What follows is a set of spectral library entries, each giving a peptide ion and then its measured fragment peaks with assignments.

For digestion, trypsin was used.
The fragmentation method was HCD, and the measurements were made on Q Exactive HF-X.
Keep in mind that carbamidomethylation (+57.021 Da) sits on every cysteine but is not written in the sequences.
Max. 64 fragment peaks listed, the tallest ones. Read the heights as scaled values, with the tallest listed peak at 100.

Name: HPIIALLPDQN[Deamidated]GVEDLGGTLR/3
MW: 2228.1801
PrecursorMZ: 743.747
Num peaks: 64
101.073 10 immonium Q
110.073 8 immonium H
120.083 7
129.104 6
136.078 7
157.136 8 int(IA-CO)
173.131 8
175.122 15 y1
183.151 5
185.095 8 int(PD-CO)
185.131 7 int(IA)
199.183 9 int(II-CO)
201.126 6
213.090 29 int(PD)
227.179 11 int(II)
230.117 20
235.123 21 b2
288.207 6 y2
300.924 5
326.248 6
330.200 8 b3-H2O
341.150 44 int(PDQ)
348.208 6 b3
355.165 9
395.272 9 int(PIIA)
446.280 10 y4
456.179 14 int(PDQN[Deamidated])
461.295 8 b4
496.174 6
503.301 42 y5
508.356 15 int(PIIAL)
513.202 9 int(PDQN[Deamidated]G)
532.333 19 b5
566.267 7
616.387 35 y6
617.411 14
621.321 13 y12-H2O++
621.445 13 int(PIIALL)
627.408 13 b6-H2O
630.339 8
645.418 64 b6
727.358 11 y14-H2O++
727.854 16 y14-NH3++
730.508 18 a7
731.408 34 y7
736.365 47 y14++
740.493 24 b7-H2O
758.503 100 b7
842.446 5 y8-H2O
860.460 64 y8
952.581 6 b9-H2O
959.529 15 y9
970.591 6 b9
975.553 6
1016.551 24 y10
1062.522 7
1098.649 7 b10
1131.580 43 y11
1242.620 8 y12-NH3
1259.637 7 y12
1260.649 7 y12 M+1
1270.702 5 b12
1374.672 8 y13
1471.715 7 y14
Chance of being right: 99%

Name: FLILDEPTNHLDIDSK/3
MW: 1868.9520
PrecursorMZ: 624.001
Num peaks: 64
101.073 11
120.083 100 immonium F
129.104 26 y1-H2O
130.088 10 y1-NH3
143.120 51
145.099 59
147.115 21 y1
157.136 9
165.105 9
171.115 25
173.095 48
173.131 39
175.122 9
185.167 14
186.090 12
199.183 34
201.126 32
213.163 24
227.179 18
228.138 12
229.122 20
230.117 68
233.168 91 a2
234.148 45 y2
242.153 9
245.080 15
261.163 62 b2
263.142 13
276.138 18
315.207 30
326.249 9
347.234 9
349.176 9 y3
374.249 11 b3
462.259 9 y4
484.332 13
509.297 23
542.313 11
570.296 32 y10++
596.362 9
617.416 12
625.814 17 y11-H2O++
692.333 24 y12++
748.875 30 y13++
764.400 10
765.411 12
805.421 19 y14++
808.407 27
846.531 9
875.478 9
901.543 13
902.552 45
903.554 86
906.442 9
921.492 12
932.524 12
970.537 11
1034.575 11
1045.601 13
1072.647 11
1073.662 47
1076.575 9
1139.585 21 y10
1140.569 9
Chance of being right: 99%